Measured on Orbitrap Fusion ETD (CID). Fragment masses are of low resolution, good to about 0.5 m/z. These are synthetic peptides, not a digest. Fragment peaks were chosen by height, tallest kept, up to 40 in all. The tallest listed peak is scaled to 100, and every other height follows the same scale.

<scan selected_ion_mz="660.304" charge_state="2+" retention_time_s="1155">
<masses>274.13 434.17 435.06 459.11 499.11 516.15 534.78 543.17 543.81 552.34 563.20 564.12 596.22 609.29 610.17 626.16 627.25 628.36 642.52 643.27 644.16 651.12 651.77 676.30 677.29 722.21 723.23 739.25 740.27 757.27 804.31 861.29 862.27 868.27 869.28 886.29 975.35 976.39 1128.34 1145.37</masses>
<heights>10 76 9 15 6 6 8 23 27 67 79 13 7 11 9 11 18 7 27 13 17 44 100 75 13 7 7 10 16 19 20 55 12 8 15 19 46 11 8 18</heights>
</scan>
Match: TDQNGQLEC(+57.02)VR, 0.99
Mods: carbamidomethylation on C9; Calculated monoisotopic mass: 1318.5936 Da; Bond coverage: 9 of 10; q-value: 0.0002
Annotation: 274.13 [y2] | 434.17 [y3] | 563.20 [y4] | 676.30 [y5] | 804.31 [y6] | 861.29 [y7] | 975.35 [y8] | 552.34 [y9++] | 459.11 [b4] | 516.15 [b5] | 644.16 [b6] | 757.27 [b7] | 886.29 [b8] | 1145.37 [b10] | 543.17 [y9-H2O++] | 499.11 [b5-NH3] | 626.16 [b6-H2O] | 627.25 [b6-NH3] | 739.25 [b7-H2O] | 740.27 [b7-NH3] | 868.27 [b8-H2O] | 869.28 [b8-NH3] | 1128.34 [b10-NH3] | 651.12 [p-H2O++] | 435.06 [y3 isotope] | 564.12 [y4 isotope] | 628.36 [b6-NH3 isotope] | 677.29 [y5 isotope] | 862.27 [y7 isotope] | 976.39 [y8 isotope]